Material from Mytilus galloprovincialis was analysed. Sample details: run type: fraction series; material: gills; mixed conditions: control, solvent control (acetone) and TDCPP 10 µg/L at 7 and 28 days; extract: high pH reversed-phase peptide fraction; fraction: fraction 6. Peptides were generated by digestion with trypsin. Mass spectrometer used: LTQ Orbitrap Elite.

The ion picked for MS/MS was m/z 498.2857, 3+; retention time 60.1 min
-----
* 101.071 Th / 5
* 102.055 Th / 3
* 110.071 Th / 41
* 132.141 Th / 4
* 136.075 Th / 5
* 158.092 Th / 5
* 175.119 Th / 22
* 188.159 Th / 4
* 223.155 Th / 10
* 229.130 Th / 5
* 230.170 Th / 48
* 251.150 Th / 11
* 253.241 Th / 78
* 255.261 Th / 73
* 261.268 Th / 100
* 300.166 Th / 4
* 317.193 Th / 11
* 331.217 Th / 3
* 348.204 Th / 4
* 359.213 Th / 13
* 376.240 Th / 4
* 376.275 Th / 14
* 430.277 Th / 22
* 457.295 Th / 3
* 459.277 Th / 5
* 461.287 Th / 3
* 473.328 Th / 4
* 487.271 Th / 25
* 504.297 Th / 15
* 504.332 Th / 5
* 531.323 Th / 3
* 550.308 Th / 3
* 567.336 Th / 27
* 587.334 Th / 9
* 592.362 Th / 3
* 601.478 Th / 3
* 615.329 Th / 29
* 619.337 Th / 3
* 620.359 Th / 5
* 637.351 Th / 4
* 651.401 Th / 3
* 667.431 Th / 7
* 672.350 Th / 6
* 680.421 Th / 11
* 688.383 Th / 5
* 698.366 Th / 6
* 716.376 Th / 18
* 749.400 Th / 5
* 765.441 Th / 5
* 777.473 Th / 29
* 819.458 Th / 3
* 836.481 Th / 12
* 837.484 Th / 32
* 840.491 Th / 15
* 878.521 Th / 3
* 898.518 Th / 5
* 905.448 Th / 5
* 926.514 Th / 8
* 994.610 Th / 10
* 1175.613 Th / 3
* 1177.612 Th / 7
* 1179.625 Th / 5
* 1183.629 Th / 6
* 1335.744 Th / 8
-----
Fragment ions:
cleaved tag: 230.170
imm H: 110.071
y7: 777.473
b3: 615.329
y5: 567.336
b2: 487.271
y1: 175.119
y4: 430.277
b4: 716.376
b1: 359.213
y3: 317.193
y6: 680.421
a3: 587.334
b6: 926.514
b4-H2O: 698.366
imm Q: 101.071
a4: 688.383
y2-NH3: 229.130
a2: 459.277
a6: 898.518
y1-NH3: 158.092
internal-PLH: 348.204
y3-NH3: 300.166
y8: 878.521
y5-NH3: 550.308
imm E: 102.055
a1: 331.217
internal-PLHI: 461.287
ID: [TMT6plex]-EQQTPLHIAAR, high, 99%
Modified residues: a TMT 6/10/11-plex tag on the N-terminus
Elemental formula: C62[13C]4H110N19[15N]O19
Calculated mass: 1491.8361 Da
Intensity explained: 43%
Organism: Mytilus galloprovincialis
Neutral mass: 1491.835 Da
Stretches of unproven order: none